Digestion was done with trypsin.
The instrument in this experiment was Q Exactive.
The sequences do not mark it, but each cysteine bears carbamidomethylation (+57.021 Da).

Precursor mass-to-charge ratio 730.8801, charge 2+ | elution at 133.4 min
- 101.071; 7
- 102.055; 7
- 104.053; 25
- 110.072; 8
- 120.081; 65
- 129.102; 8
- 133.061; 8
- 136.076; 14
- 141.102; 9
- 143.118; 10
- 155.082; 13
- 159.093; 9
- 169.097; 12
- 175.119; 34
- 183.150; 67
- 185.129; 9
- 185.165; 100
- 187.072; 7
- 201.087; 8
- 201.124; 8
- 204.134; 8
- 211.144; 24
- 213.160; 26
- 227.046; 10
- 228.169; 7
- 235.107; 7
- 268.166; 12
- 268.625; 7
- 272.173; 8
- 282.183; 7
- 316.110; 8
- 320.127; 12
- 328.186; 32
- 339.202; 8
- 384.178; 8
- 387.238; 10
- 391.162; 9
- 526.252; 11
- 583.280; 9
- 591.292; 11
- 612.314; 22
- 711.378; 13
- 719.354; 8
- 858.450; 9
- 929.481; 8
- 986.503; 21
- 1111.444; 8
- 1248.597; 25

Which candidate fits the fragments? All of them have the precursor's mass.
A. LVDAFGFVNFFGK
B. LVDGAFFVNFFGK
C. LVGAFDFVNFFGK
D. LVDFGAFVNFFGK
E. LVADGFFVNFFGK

Select D (LVDFGAFVNFFGK). Matched b and y ions per candidate: 7 for A, 7 for B, 6 for C, 9 for D and 6 for E.

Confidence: 99%
Peak identities: F immonium (120.081) | y1-H2O (129.102) | a2 (185.165) | y2 (204.134) | b2 (213.160) | b3 (328.186) | internal DFGA (391.162) | y5 (612.314) | y6 (711.378) | y7 (858.450) | y8 (929.481) | y9 (986.503) | y11 (1248.597)